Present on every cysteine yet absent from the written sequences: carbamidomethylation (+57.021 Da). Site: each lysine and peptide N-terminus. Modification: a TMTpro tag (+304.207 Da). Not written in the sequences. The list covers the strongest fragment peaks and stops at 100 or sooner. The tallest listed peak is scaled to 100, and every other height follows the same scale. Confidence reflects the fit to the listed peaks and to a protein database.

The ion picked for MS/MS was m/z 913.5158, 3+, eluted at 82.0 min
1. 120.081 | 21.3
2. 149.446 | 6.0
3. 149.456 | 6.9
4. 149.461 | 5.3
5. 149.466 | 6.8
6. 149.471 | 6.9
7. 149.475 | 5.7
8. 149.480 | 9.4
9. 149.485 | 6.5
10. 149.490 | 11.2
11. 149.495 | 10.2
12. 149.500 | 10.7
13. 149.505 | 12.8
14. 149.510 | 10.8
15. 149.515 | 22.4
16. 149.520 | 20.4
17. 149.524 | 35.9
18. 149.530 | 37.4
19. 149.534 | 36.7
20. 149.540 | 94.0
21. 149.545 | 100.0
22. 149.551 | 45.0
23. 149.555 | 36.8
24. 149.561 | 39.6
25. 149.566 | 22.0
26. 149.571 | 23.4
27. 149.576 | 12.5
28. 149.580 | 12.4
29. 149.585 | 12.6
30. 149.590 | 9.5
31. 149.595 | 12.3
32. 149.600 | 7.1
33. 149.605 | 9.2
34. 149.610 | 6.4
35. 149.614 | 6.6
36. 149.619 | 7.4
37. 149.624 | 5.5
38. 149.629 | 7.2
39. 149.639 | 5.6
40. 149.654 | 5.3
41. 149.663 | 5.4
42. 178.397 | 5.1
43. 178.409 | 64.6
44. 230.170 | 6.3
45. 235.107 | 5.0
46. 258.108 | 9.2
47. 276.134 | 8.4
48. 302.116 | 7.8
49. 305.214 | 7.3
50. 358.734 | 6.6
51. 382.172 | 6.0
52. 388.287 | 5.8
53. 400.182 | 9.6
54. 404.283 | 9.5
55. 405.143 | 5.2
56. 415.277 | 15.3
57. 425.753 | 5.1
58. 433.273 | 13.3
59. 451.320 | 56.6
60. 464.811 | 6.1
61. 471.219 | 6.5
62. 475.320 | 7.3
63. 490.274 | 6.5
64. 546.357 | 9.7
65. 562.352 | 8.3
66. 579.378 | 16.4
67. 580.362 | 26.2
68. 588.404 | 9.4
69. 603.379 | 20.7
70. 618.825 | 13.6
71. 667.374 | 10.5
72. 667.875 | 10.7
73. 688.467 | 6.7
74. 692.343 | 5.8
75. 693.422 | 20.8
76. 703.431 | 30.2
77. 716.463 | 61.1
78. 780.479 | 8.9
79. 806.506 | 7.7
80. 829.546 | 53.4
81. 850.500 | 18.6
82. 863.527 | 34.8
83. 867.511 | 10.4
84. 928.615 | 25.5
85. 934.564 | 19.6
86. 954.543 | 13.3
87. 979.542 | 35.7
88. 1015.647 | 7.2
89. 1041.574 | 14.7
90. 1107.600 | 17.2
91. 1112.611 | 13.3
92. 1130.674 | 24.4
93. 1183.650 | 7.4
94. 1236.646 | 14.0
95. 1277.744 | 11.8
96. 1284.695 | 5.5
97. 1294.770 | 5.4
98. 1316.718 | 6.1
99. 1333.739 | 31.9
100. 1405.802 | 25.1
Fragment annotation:
F immonium	120.081
intact tag	305.214
int QPSS	400.182
b1	433.273
y1	451.320
int PSSQA	471.219
b2	546.357
y2-NH3	562.352
y2	579.378
b3	603.379
y10^2	667.374
y10^2+i	667.875
a4	688.467
y3	693.422
b4	716.463
y4	806.506
b5	829.546
y5	863.527
b6	928.615
y6	934.564
b7	1015.647
b8	1130.674
b9	1277.744
y10-NH3	1316.718
y10	1333.739
b10	1405.802
Candidate: QLGIIVSDFQPSSQAGLNQK
Probability: 99%
Molecular formula: C109[13C]14H202N28[15N]4O37
Theoretical neutral mass: 2737.5260 Da
Explained intensity: 31%
Bond coverage: 16 of 19
Source protein: Mediator of RNA polymerase II transcription subunit 10 (MED10, Q9BTT4)
Protein's organism: Homo sapiens
Order taken from the database: P11-Q14

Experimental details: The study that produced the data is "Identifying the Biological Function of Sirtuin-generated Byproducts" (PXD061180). Sample: Homo sapiens. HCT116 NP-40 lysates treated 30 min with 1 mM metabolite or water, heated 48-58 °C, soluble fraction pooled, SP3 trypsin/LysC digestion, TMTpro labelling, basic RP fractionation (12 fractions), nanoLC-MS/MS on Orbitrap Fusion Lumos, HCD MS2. Sample conditions: strain: HCT116; material: cell lysate; extract: soluble fraction after 48-58 °C heat gradient; multiplexed treatments: water control, O-acetyl-ADP-ribose, ADP-ribose, nicotinamide, NAD, AMP (1 mM each). Enzyme: trypsin. The measurements used Orbitrap Fusion Lumos as the mass spectrometer and HCD for fragmentation.